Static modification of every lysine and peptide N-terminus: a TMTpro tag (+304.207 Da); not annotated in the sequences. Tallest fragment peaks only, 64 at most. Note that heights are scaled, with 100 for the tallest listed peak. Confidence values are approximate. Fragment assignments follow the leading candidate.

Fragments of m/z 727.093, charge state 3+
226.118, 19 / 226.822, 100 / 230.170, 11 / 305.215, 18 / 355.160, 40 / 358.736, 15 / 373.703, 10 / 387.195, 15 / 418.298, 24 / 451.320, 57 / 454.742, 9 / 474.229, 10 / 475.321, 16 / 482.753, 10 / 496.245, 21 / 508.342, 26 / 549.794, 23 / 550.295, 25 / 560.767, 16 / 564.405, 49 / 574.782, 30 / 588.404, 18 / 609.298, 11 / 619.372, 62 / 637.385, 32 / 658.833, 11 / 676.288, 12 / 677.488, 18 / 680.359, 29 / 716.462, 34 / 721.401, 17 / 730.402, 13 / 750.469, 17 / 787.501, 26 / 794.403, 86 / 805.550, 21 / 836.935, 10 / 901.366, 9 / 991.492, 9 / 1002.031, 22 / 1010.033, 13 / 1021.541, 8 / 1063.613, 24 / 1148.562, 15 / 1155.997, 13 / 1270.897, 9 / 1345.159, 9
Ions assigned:
- b4+, 794.403
- y1+, 451.320
- y2+, 564.405
- PQE internal, 355.160
- b3+, 680.359
- y4+, 805.550
- whole tag, 305.215
- y3+, 677.488
- y10++, 750.469
- b7+, 1148.562
- b4-CH4SO+, 730.402
Potential peptides:
- M(+15.99)EVNPQELIQILK (firm, 99%)
Mods: oxidation on M1; Formula: C85[13C]14H169N19[15N]4O28S; Matched intensity: 33%; Bond coverage: 7 of 12; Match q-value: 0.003; Neutral mass: 2178.257 Da; Order not shown by the fragments: M1-V3, P5-E7

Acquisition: Species: Bdellovibrio bacteriovorus HD100. Recorded for this sample: strain: HD100 and K-12 MG1655; material: cell pellet; genotype: wild type; medium: Ca/HEPES buffer. The protease here was trypsin. Acquisition instrument: Orbitrap Fusion Lumos.